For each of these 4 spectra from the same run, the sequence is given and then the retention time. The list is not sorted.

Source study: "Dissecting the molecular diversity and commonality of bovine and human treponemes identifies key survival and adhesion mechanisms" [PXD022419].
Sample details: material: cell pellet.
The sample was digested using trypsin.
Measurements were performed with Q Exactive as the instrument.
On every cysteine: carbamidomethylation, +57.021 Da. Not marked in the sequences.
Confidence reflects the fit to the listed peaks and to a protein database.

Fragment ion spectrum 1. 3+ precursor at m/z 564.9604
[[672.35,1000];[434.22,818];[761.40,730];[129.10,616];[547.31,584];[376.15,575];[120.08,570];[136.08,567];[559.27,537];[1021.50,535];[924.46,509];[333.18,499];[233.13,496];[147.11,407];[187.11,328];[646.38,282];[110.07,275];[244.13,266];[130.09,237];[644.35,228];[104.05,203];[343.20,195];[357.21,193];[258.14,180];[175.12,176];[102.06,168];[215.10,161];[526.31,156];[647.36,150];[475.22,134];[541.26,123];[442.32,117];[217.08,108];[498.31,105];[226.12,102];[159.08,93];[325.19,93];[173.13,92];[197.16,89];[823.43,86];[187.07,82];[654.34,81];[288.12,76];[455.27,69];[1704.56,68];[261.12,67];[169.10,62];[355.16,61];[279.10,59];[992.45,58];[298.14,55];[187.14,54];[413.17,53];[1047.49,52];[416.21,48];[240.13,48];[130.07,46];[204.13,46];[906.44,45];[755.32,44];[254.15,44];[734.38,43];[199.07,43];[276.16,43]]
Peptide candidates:
* KDVSELPYDVLTGEK [secure, 99%]
Explained peaks:
Imm-E	102.06
y1-H2O	129.10
y2-NH3++	130.07
y1-NH3	130.09
Imm-Y	136.08
y1	147.11
int(TG)	159.08
int(VS-H2O)	169.10
int(GE)	187.07
int(VS)	187.11
int(SE-H2O)	199.07
int(DV)	215.10
int(SE)	217.08
b2-H2O	226.12
int(PY-CO)	233.13
b2	244.13
y2-H2O	258.14
int(PY)	261.12
y2	276.16
int(YD)	279.10
int(TGE)	288.12
b3-H2O	325.19
y3	333.18
b3	343.20
int(PYD)	376.15
y4-H2O	416.21
y4	434.22
int(PYDV)	475.22
b5-H2O	541.26
y5	547.31
b5	559.27
a6	644.35
y6	646.38
b6-H2O	654.34
b6	672.35
y7	761.40
y8	924.46
b9	1047.49
Recorded at 56.3 min

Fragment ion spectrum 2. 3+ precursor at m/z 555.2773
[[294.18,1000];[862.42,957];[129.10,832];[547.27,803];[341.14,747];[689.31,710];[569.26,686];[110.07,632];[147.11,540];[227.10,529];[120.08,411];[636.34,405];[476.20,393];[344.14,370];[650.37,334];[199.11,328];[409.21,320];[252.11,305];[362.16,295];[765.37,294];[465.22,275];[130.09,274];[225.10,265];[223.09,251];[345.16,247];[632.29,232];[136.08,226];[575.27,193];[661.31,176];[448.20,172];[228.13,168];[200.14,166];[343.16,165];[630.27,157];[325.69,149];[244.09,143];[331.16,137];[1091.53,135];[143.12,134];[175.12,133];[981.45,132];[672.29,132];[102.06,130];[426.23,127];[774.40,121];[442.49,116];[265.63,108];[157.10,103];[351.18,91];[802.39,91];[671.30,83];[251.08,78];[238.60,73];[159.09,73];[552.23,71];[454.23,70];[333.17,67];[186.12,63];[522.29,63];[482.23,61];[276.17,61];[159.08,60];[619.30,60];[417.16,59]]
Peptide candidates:
* SHHNVGGLPENIDFK [secure, 99%]
Explained peaks:
Imm-E	102.06
Imm-H	110.07
Imm-F	120.08
y1-H2O	129.10
y1-NH3	130.09
y1	147.11
int(VG)	157.10
int(PE-CO)	199.11
int(NI-CO)	200.14
b2	225.10
int(PE)	227.10
int(NI)	228.13
b4++	238.60
int(EN)	244.09
int(HN)	252.11
y2-H2O	276.17
y2	294.18
int(PEN)	341.14
int(NID)	343.16
b3-H2O	344.14
b7++	345.16
int(HNV)	351.18
b3	362.16
y3	409.21
a4	448.20
int(LPEN)	454.23
b4	476.20
y4	522.29
a5	547.27
int(PENID)	569.26
b5	575.27
y5-NH3	619.30
b6	632.29
y5	636.34
a7	661.31
b7-H2O	671.30
b7-NH3	672.29
b7	689.31
y6	765.37
a8	774.40
b8	802.39
y7	862.42
Recorded at 40.8 min

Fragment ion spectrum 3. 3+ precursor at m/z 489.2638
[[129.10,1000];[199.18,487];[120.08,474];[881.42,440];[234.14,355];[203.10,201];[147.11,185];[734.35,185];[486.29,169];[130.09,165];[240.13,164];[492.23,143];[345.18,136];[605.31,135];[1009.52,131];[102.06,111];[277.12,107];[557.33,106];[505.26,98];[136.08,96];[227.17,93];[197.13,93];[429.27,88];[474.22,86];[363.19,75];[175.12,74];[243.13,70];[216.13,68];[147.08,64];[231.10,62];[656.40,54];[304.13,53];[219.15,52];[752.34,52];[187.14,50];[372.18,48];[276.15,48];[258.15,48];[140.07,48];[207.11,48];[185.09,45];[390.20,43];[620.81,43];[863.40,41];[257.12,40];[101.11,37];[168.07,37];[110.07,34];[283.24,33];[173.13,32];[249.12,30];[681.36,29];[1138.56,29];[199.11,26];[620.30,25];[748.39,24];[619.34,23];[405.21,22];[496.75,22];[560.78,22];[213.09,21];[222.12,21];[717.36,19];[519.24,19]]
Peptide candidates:
* ILTEKFEIEESK [secure, 99%]
Explained peaks:
Imm-K	101.11
Imm-E	102.06
Imm-F	120.08
y1-H2O	129.10
y1-NH3	130.09
y1	147.11
a2	199.18
int(TE-CO)	203.10
int(TE-H2O)	213.09
y2-H2O	216.13
b2	227.17
int(TE)	231.10
y2	234.14
int(EK-H2O)	240.13
int(EI)	243.13
int(FE-CO)	249.12
int(EK)	258.15
int(FE)	277.12
y3-H2O	345.18
y3	363.19
int(EIE)	372.18
int(FEI)	390.20
int(EKF)	405.21
y4-H2O	474.22
y4	492.23
y8-NH3++	496.75
y8++	505.26
int(FEIE)	519.24
y9-H2O++	560.78
y5	605.31
y10++	620.30
y6	734.35
y7-H2O	863.40
y7	881.42
y8	1009.52
y9	1138.56
Recorded at 43.9 min

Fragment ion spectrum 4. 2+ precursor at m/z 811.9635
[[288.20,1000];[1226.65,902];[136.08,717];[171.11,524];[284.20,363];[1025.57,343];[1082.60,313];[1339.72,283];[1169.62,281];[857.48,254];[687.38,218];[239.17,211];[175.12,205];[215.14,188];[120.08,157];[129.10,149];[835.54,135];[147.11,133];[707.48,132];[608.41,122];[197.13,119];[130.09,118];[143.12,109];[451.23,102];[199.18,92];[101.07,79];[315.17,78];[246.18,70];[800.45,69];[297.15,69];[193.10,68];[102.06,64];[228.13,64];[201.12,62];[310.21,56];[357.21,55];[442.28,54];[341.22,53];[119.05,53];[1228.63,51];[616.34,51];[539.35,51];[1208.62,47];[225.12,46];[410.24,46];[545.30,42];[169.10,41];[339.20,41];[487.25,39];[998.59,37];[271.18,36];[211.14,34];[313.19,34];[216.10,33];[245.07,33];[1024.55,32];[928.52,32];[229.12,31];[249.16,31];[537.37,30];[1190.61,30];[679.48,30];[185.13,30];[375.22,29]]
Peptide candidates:
* VAIIGSGPAGLAAAADIR [secure, 99%]
Explained peaks:
a2	143.12
int(PA)	169.10
b2	171.11
y1	175.12
int(AI)	185.13
int(DI-CO)	201.12
int(DI)	229.12
y2-NH3	271.18
b3	284.20
y2	288.20
int(AGLA)	313.19
int(IGSG)	315.17
int(PAGL)	339.20
int(PAGLA)	410.24
y5	545.30
y6	616.34
y7	687.38
y9	857.48
y10	928.52
y11	1025.57
y12	1082.60
y13	1169.62
y14	1226.65
y15	1339.72
Probably mixed in: KPIVVAVQYLEDEEENTVEVK, charge 3, m/z 811.09; its peaks: y1 147.11, y2 246.18, y3 375.22, b5 537.37, b6 608.41, b7 707.48, b8 835.54, b9 998.59
Recorded at 62.5 min